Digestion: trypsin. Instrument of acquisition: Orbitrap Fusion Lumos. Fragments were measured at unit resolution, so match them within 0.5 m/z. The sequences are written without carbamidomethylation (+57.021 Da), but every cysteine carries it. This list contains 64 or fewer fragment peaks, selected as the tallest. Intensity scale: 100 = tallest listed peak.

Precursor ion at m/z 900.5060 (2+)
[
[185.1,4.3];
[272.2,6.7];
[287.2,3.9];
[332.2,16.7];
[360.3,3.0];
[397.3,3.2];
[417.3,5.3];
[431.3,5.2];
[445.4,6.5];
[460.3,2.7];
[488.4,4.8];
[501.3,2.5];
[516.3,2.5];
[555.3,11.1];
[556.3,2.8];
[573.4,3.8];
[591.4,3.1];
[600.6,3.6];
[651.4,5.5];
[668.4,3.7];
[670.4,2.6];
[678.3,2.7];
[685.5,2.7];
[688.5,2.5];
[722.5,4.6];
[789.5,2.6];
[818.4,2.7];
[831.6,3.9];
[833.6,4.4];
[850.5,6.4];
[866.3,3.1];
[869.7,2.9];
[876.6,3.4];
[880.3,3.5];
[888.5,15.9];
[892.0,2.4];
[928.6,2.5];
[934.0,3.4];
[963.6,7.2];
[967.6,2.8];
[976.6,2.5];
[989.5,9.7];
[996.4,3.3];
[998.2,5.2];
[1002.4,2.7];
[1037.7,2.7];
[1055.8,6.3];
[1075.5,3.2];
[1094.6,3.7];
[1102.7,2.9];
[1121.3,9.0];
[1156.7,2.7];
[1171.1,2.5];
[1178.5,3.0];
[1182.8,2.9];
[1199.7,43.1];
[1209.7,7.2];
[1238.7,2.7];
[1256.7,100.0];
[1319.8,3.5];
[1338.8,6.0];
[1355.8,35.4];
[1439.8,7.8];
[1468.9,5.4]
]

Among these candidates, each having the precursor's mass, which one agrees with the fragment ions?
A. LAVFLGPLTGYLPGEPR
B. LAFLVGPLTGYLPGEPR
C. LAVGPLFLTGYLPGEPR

Chosen: B (LAFLVGPLTGYLPGEPR). Matched b and y ions stand at 13 for A, 16 for B and 8 for C.

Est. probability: 99%
Ions assigned: 185.1 b2, 272.2 y2, 332.2 b3, 417.3 a4, 445.4 b4, 516.3 a5, 555.3 y5, 556.3 y5 isotope, 573.4 a6, 651.4 y6-NH3, 668.4 y6, 670.4 a7, 831.6 y7, 888.5 y8, 989.5 y9, 1102.7 y10, 1199.7 y11, 1238.7 y12-H2O, 1256.7 y12, 1338.8 y13-NH3, 1355.8 y13, 1468.9 y14